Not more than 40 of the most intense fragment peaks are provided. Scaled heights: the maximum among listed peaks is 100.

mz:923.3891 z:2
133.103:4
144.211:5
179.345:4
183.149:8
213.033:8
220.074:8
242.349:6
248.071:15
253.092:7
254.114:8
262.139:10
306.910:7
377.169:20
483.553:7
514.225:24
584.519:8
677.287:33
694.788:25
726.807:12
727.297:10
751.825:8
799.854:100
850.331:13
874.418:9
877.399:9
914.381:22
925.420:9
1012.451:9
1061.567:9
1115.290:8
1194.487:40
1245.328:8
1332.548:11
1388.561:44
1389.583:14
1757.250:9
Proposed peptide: SC[Carbamidomethyl]PLGHSDDTVYHDDK - 99%
Mods: carbamidomethylation on C2; Formula: C76H112N22O30S; Monoisotopic mass: 1844.7635 Da; Mass error: +0.1 ppm; Bonds covered: 9 of 15; From protein: Leucine-rich repeat flightless-interacting protein 1 (LRRFIP1, Q32MZ4); Protein positions: 440-455; Species: Homo sapiens; Measured neutral mass: 1844.764 Da; Stretches of unproven order: S1-C2, P3-L4, G5-H6, S7-D9, T10-V11
Peak annotations:
220.074 a2
248.071 b2
253.092 internal HD
262.139 y2
377.169 y3
514.225 y4
677.287 y5
694.788 y12(2+)
799.854 y14(2+)
850.331 b15(2+)
877.399 y7
914.381 parent-H2O(2+)
1194.487 y10
1332.548 b12
1388.561 y12

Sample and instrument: Material from Homo sapiens was analysed. Sample conditions: material: peripheral blood mononuclear cell nuclear extract; treatment: none (nuclear proteome); extract: nuclear extract, FASP digest; method: label-free, SAX fractionation; fraction: SAX pH 5. Fragmentation technique: HCD.